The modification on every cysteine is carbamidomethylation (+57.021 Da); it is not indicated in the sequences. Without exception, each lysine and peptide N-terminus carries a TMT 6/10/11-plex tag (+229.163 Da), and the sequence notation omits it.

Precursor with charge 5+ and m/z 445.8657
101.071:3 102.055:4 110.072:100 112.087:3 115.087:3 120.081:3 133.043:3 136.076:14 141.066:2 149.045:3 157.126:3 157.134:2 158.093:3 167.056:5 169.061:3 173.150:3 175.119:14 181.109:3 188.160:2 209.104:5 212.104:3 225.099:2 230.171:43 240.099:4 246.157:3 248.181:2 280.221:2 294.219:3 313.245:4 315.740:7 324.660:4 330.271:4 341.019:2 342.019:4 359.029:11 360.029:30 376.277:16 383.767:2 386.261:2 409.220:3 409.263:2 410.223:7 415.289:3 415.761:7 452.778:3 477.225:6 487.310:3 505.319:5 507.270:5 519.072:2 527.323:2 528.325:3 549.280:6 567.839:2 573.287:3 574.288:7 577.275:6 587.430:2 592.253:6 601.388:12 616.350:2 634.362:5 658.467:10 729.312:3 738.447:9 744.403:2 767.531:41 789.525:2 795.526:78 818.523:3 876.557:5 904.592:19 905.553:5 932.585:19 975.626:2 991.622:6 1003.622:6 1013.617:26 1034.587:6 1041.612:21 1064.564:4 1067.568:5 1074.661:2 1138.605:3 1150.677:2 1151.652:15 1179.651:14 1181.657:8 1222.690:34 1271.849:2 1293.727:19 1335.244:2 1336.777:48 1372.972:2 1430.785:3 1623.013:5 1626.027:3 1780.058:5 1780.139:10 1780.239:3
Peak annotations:
ion	m/z
y1 +K	376.277
y2 +E	505.319
y3 +E	634.362
y4 +K	991.622
y5 +C	1151.652
y6 +A	1222.690
y7 +A	1293.727
y8 +H	1430.785
b1 +K	587.430
b1^2	294.219
b2 +A	658.467
b3 +H	795.526
b4 +H	932.585
b5 +A	1003.622
b6 +A	1074.661
y2-H2O	487.310
y3-H2O	616.350
a3	767.531
a4	904.592
a5	975.626
internal-AH-CO	181.109
internal-AH	209.104
Imm-E	102.055
Imm-H	110.072
Imm-C(cam)	133.043
intact tag	230.171
Leading candidate: KAHHAACKEEK
Confidence in the match: 99%
Modified residues: only the fixed ones | Matched intensity: 51% | Backbone bonds with an ion: 10 of 10 | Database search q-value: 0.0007 | From protein: Protein kinase C and casein kinase substrate in neurons protein 2 (PACSIN2, Q9UNF0) | Location: 157-167 | Precursor neutral mass: 2224.292 Da

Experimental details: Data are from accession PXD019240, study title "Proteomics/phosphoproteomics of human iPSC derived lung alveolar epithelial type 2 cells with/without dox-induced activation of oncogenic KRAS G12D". Sample from Homo sapiens. The sample: strain: iPSC line with NKX2-1 GFP and SFTPC tdTomato reporters; material: iPSC-derived alveolar epithelial type 2 cells; genotype: doxycycline-inducible KRAS G12D in AAVS1; extract: whole proteome; tmt mix: doxycycline vs vehicle. Digestion was done with trypsin. Measured on Q Exactive HF-X. Fragments with a clear isotope pattern were recalculated as singly charged ions.